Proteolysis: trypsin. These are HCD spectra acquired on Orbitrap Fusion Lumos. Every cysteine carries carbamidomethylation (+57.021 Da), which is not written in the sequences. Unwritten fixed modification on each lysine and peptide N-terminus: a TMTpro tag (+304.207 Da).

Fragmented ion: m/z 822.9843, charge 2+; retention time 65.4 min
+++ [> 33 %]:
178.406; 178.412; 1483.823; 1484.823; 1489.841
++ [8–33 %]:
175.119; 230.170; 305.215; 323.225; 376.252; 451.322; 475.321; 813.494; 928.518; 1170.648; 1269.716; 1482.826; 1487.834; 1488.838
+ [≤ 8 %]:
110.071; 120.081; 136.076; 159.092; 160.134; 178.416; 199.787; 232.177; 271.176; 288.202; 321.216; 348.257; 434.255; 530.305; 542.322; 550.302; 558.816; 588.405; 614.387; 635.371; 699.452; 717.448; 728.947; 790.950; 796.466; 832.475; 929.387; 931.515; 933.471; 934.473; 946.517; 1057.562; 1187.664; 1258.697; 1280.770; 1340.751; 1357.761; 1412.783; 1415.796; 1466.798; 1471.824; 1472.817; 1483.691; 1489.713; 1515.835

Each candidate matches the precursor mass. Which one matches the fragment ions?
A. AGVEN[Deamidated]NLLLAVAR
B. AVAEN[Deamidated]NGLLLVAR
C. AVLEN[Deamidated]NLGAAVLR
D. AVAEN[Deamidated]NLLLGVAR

(C)
Totals of matched b and y ions: 4 for A, 8 for B, 17 for C and 7 for D.

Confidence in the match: 99%
Ion assignments:
| m/z | ion |
|---|---|
| 175.119 | y1 |
| 288.202 | y2 |
| 699.452 | y7 |
| 813.494 | y8 |
| 928.518 | y9 |
| 1057.562 | y10 |
| 1170.648 | y11 |
| 1269.716 | y12 |
| 376.252 | b1 |
| 475.321 | b2 |
| 588.405 | b3 |
| 717.448 | b4 |
| 832.475 | b5 |
| 946.517 | b6 |
| 1187.664 | b9 |
| 1258.697 | b10 |
| 1357.761 | b11 |
| 271.176 | y2-NH3 |
| 796.466 | y8-NH3 |
| 1340.751 | b11-NH3 |
| 348.257 | a1 |
| 305.215 | tag ion |